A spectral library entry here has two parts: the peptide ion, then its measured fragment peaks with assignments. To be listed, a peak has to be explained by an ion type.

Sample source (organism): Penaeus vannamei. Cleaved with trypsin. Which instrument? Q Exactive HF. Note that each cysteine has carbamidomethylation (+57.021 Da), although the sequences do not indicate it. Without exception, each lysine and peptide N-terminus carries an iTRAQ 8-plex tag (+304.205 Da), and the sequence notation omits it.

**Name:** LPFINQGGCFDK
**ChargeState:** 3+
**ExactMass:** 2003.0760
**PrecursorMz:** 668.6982
ProductMz,Abundance,ion
101.07,5,imm(Q)
133.04,12,imm(C(cam))
243.11,11,int QGG
305.21,23,cleaved tag
390.30,10,a1
418.29,100,b1
451.31,38,y1
472.26,4,int PFIN
549.26,3,y7-H2O++
566.34,24,y2
634.42,6,a3
662.42,31,b3
713.41,18,y3
775.50,9,b4
873.44,6,y4
987.48,13,y6
Reliability: high

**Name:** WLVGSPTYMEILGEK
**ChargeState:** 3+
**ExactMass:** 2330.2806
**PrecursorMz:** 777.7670
ProductMz,Abundance,ion
104.05,18,imm(M)
136.08,86,imm(Y)
305.21,26,cleaved tag
433.30,33,y1-H2O
451.32,53,y1
491.29,15,b1
580.36,24,y2
604.37,23,b2
637.38,100,y3
703.44,35,b3
750.47,38,y4
760.46,11,b4
829.49,12,b5-H2O
847.50,34,b5
1027.58,30,b7-H2O
1045.59,24,b7
1208.66,28,b8
1468.76,15,b10
Reliability: high

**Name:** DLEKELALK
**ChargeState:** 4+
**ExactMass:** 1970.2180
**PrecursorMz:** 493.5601
ProductMz,Abundance,ion
102.06,23,imm(E)
282.70,6,y2++
305.21,24,cleaved tag
420.24,32,b1
451.32,100,y1
533.32,22,b2
547.83,39,b4++
564.40,26,y2
612.36,69,b5++
635.44,16,y3
662.36,13,b3
668.90,16,b6++
704.42,10,b7++
Reliability: high

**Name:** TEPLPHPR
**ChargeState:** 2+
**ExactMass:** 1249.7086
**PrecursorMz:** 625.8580
ProductMz,Abundance,ion
110.07,100,imm(H)
175.12,58,y1
255.14,23,y2-NH3
272.17,26,y2
406.26,16,b1
506.28,28,y4
507.30,13,a2
535.30,32,b2
616.86,32,prec-H2O++
699.39,32,y6-NH3
716.42,88,y6
745.44,20,b4
845.46,24,y7
Reliability: fairly high